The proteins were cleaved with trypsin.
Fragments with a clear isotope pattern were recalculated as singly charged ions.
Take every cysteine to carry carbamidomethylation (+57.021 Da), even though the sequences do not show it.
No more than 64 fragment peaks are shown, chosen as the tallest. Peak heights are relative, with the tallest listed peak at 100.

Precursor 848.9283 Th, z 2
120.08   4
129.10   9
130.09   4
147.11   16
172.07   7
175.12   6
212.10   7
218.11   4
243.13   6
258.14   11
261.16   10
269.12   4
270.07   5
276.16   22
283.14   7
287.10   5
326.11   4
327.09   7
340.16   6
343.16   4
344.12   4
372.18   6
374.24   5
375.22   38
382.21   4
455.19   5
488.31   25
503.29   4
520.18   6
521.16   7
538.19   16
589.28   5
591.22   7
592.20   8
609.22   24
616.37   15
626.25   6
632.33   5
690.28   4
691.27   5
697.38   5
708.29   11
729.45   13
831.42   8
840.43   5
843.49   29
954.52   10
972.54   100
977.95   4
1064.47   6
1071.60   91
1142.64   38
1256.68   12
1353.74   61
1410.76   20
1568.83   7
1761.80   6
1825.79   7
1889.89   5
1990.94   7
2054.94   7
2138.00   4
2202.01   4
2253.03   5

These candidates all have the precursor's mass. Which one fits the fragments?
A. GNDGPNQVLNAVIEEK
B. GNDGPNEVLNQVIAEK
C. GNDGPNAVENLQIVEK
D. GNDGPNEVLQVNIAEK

GNDGPNAVENLQIVEK, option C.

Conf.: firm
Peak annotations: y1-H2O = 129.10, y1-NH3 = 130.09, y1 = 147.11, b2 = 172.07, internal PN = 212.10, y2-H2O = 258.14, internal GPN = 269.12, b3-NH3 = 270.07, y2 = 276.16, internal PNA = 283.14, b3 = 287.10, b4-H2O = 326.11, b4-NH3 = 327.09, internal GPNA = 340.16, internal VEN = 343.16, b4 = 344.12, y3 = 375.22, internal PNAV = 382.21, y4 = 488.31, b6-NH3 = 538.19, b7-NH3 = 609.22, y5 = 616.37, b7 = 626.25, b8-NH3 = 708.29, y6 = 729.45, y7 = 843.49, y8-H2O = 954.52, y8 = 972.54, b11-NH3 = 1064.47, y9 = 1071.60, y10 = 1142.64, y11 = 1256.68, y12 = 1353.74, y13 = 1410.76